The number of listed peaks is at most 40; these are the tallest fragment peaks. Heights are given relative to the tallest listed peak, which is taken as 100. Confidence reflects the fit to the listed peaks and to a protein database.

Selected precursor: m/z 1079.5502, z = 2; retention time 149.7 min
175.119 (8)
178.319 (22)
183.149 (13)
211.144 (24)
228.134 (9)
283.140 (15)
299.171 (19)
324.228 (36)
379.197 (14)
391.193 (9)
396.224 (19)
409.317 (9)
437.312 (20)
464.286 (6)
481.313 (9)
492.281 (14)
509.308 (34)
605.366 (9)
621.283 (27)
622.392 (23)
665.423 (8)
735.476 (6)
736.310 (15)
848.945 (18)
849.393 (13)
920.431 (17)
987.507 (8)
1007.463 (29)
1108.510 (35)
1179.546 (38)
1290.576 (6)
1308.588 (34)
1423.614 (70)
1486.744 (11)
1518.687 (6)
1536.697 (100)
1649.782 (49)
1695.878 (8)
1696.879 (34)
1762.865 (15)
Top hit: NAPLLILDEATSALDTESER, 99%
PTMs: none | Molecular formula: C91H152N24O36 | Calculated monoisotopic mass: 2157.0801 Da | Precursor error: +2.7 ppm | Backbone bonds with an ion: 15 of 19 | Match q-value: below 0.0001 | Neutral mass: 2157.086 Da
Explained peaks:
ion	m/z
y1	175.12
y3	391.19
y5	621.28
y6	736.31
y7	849.39
y8	920.43
y9	1007.46
y10	1108.51
y11	1179.55
y12	1308.59
y13	1423.61
y14	1536.70
y15	1649.78
y16	1762.87
b3	283.14
b4	396.22
b5	509.31
b6	622.39
b7	735.48
y12-H2O	1290.58
y14-H2O	1518.69
b4-NH3	379.20
b5-NH3	492.28
b6-NH3	605.37
a5	481.31
int(PL-CO)	183.15
int(PL)	211.14
int(PLL)	324.23
int(PLLI)	437.31
int(PLLILD)	665.42

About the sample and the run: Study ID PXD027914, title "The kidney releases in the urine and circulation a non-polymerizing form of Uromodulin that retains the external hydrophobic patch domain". Conditions of this sample: organism: Homo sapiens; method: Orbitrap Fusion Lumos, trypsin digest, EThcD. The protein sample was treated with trypsin for digestion. MS/MS fragmentation: HCD.